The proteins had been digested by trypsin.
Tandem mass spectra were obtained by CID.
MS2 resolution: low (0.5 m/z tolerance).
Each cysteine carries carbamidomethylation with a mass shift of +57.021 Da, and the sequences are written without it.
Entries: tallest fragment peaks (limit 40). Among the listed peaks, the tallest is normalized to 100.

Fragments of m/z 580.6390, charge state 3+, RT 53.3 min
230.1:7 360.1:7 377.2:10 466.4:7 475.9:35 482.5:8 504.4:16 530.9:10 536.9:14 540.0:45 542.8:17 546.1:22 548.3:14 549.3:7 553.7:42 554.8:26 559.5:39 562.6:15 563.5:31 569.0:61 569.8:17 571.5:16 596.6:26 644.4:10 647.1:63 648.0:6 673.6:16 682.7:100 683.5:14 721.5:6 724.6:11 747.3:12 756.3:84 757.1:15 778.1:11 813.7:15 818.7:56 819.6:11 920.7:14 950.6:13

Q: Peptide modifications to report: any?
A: Yes. To report: oxidation on M3.

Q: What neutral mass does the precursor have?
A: In daltons, 1738.895, from (m/z − 1.00728) × 3.

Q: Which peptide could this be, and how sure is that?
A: NDM[Oxidation]ATIKPEEIVHVK - 99%

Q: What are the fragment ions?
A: 230.1 = b2 | 360.1 = b3-NH3 | 377.2 = b3 | 475.9 = y8++ | 482.5 = y4 | 504.4 = y13+++ | 540.0 = y9++ | 542.8 = y14+++ | 596.6 = y10++ | 644.4 = b6-H2O | 647.1 = y11++ | 673.6 = y12-H2O++ | 682.7 = y12++ | 724.6 = y6 | 756.3 = y13++ | 813.7 = y14++ | 950.6 = y8

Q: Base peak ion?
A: That's y12++ at m/z 682.7, in other words the last 12 residues (ATIKPEEIVHVK), charge 2+.

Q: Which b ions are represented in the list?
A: b2 and b3.

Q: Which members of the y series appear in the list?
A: y4, y6, y8, y9, y10, y11, y12, y13 and y14.